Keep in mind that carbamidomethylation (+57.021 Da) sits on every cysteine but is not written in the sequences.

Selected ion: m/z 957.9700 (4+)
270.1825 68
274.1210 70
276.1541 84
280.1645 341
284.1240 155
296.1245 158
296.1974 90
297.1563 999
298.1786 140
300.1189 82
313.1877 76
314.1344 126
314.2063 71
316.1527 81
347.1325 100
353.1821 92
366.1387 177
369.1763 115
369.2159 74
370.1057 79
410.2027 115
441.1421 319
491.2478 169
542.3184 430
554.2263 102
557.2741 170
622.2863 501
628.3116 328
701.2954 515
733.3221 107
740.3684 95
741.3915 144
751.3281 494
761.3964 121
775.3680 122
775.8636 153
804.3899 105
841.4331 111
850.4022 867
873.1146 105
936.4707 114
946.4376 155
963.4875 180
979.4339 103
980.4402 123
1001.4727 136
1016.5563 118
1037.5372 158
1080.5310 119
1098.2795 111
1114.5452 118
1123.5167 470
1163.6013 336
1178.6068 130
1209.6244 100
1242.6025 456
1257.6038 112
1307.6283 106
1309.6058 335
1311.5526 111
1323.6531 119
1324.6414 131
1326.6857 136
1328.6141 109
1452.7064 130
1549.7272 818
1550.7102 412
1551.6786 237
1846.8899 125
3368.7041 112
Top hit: IISLDPSDCLQPLSMQALPAQPESLCIVEMGGTEK isolated at M+1
Assignment confidence: 75%
Competing matches: IISLDPSDCLQPLSMQALPAQ[Deamidated]PESLCIVEMGGTEK 10%; something unlisted 15%
Deamidation and a 13C precursor both add about 1 Da.
Species: Homo sapiens
Measured neutral mass: 3827.851 Da (M+1 peak)
Peak identities under the best match: y2 (276.1541); internal PLS-H2O (280.1645); internal PES-H2O (296.1245); b3-H2O (296.1974); internal PAQ (297.1563); internal PLS (298.1786); internal DPS (300.1189); internal QAL (313.1877); internal PES (314.1344); b3 (314.2063); internal SLD (316.1527); y5 (491.2478); b5 (542.3184); internal PLSMQ (557.2741); y6 (622.2863); internal PLSMQA (628.3116); internal PSDCLQ (701.2954); y7-H2O (733.3221); y7 (751.3281); y14^2 (775.3680); y14^2 13C (775.8636); b8 (841.4331); y8 (850.4022); y9 (963.4875); b9 (1001.4727); b10 (1114.5452); y10 (1123.5167); b11 (1242.6025); y12 (1323.6531); y14 (1549.7272)

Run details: Source organism: Homo sapiens. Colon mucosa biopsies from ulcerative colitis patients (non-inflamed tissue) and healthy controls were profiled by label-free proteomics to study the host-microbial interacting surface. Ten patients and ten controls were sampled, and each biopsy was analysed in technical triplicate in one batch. Recorded for this sample: material: colon mucosa biopsy (sigmoid); clinical group: healthy control; method: nanoLC C18, Q Exactive Plus, positive DDA, label-free. Proteins were cut into peptides with trypsin. Note that fragmentation was by HCD.